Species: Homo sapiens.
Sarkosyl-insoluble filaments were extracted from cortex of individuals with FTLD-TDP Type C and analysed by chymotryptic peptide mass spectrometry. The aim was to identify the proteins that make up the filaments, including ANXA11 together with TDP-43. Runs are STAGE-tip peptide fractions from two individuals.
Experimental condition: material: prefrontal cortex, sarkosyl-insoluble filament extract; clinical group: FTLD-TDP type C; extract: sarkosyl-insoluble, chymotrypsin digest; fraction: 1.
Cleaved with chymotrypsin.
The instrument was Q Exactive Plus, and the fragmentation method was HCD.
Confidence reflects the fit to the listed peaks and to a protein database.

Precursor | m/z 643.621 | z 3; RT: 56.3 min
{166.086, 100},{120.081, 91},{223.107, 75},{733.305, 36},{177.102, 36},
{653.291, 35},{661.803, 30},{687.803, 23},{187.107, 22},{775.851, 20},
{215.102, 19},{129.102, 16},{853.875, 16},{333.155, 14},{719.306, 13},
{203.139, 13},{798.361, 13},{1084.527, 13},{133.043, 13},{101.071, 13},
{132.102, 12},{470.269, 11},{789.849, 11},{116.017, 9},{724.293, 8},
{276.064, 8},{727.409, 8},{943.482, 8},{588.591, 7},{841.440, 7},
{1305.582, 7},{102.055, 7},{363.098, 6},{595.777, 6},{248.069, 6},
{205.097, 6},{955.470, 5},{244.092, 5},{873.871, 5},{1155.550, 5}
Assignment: DVVRKESESC(cam)DC(cam)LQGF - very high
PTMs: carbamidomethylation on C10 and carbamidomethylation on C12 | Chemical formula: C78H125N23O30S2 | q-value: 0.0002
Peak labels: imm Q = 101.071, imm E = 102.055, imm F = 120.081, imm C(cam) = 133.043, y1 = 166.086, a2 = 187.107, y2-H2O = 205.097, b2 = 215.102, y2 = 223.107, internal SC(cam) = 248.069, internal C(cam)D = 276.064, y3-H2O = 333.155, internal SC(cam)D = 363.098, b4 = 470.269, b10++ = 595.777, b11++ = 653.291, b12-H2O++ = 724.293, b6 = 727.409, b12++ = 733.305, b13++ = 789.849, b14++ = 853.875, b15-NH3++ = 873.871, b8 = 943.482, b11 = 1305.582